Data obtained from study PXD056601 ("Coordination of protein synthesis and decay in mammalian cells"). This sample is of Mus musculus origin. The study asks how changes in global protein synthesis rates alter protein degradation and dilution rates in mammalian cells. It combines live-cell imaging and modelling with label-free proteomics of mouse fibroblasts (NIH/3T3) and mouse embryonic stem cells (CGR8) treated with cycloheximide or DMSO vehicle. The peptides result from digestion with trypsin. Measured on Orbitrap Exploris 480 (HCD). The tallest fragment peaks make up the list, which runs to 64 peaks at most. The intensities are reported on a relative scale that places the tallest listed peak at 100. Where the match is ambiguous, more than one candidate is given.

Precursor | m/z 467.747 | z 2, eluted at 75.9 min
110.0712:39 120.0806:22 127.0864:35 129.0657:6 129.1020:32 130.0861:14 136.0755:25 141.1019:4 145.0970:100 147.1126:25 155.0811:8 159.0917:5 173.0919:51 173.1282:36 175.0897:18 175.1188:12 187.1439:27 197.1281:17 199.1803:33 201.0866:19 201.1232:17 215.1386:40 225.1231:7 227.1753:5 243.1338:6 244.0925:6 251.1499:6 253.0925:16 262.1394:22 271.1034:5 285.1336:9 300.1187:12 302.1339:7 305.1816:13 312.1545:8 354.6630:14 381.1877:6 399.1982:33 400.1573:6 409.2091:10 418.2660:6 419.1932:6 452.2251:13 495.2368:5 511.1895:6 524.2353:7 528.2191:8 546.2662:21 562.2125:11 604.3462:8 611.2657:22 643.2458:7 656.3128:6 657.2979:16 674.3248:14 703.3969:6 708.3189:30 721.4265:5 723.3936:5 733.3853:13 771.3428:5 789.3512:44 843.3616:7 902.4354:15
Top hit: LLPSDFDK [very strong, 99%]
Elemental formula: C43H67N9O14
Calculated mass: 933.4807 Da
Bonds covered: 6 of 7
Organism: Mus musculus
Stretches of unproven order: none
Identified fragments:
110.0712 39 unknown
120.0806 22 immonium F
127.0864 35 unknown
129.0657 6 unknown
129.1020 32 y1-H2O
130.0861 14 y1-NH3
136.0755 25 unknown
141.1019 4 unknown
145.0970 100 unknown
147.1126 25 y1
155.0811 8 unknown
159.0917 5 unknown
173.0919 51 unknown
173.1282 36 unknown
175.0897 18 unknown
175.1188 12 unknown
187.1439 27 unknown
197.1281 17 unknown
199.1803 33 a2
201.0866 19 unknown
201.1232 17 unknown
215.1386 40 unknown
225.1231 7 unknown
227.1753 5 b2
243.1338 6 unknown
244.0925 6 unknown
251.1499 6 unknown
253.0925 16 unknown
262.1394 22 y2
271.1034 5 unknown
285.1336 9 unknown
300.1187 12 unknown
302.1339 7 unknown
305.1816 13 unknown
312.1545 8 unknown
354.6630 14 y6++
381.1877 6 unknown
399.1982 33 unknown
400.1573 6 unknown
409.2091 10 y3
418.2660 6 unknown
419.1932 6 unknown
452.2251 13 unknown
495.2368 5 unknown
511.1895 6 unknown
524.2353 7 y4
528.2191 8 unknown
546.2662 21 unknown
562.2125 11 unknown
604.3462 8 unknown
611.2657 22 y5
643.2458 7 unknown
656.3128 6 unknown
657.2979 16 unknown
674.3248 14 unknown
703.3969 6 unknown
708.3189 30 y6
721.4265 5 unknown
723.3936 5 unknown
733.3853 13 unknown
771.3428 5 unknown
789.3512 44 unknown
843.3616 7 unknown
902.4354 15 unknown
Apparently also in the isolation window: TAELSLDQFHDK (3+), giving 173.0919 [b2], 302.1339 [b3], 399.1982 [y3], 546.2662 [y4], 674.3248 [y5], 789.3512 [y6], 902.4354 [y7]